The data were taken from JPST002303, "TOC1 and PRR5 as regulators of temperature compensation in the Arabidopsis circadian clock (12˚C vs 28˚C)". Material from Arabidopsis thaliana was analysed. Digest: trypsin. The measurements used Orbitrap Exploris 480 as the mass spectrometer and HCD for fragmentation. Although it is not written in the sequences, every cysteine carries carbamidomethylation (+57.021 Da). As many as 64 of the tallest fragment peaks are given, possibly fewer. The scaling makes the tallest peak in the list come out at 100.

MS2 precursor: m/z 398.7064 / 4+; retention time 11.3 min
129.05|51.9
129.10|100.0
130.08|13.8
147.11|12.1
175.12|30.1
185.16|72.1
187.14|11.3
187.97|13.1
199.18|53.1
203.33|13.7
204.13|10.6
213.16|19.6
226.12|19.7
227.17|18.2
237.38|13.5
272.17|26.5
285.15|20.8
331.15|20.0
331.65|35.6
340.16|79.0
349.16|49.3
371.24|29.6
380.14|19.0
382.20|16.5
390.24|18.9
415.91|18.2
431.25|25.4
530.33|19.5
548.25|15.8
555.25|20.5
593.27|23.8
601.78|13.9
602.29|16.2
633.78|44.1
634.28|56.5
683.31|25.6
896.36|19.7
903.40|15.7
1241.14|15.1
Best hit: ILVGNKADM(ox)DESKR (prob. 0.90)
Modifications: oxidation on M9; Molecular formula: C65H114N20O24S; Monoisotopic mass: 1590.8036 Da; Precursor mass error: -4.4 ppm; Intensity explained: 32%; Bond coverage: 6 of 13; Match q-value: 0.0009; Residues the ladder does not order: G4-N5, K6-A7, D8-E11, S12-K13
Assigned peaks:
| m/z | ion |
|---|---|
| 175.12 | y1 |
| 390.24 | y3 |
| 896.36 | y7 |
| 548.25 | y9++ |
| 633.78 | y11++ |
| 683.31 | y12++ |
| 227.17 | b2 |
| 601.78 | b11++ |
| 903.40 | y8-CH4SO |
| 593.27 | b11-NH3++ |
| 199.18 | a2 |
| 602.29 | b11++ isotope |
| 634.28 | y11++ isotope |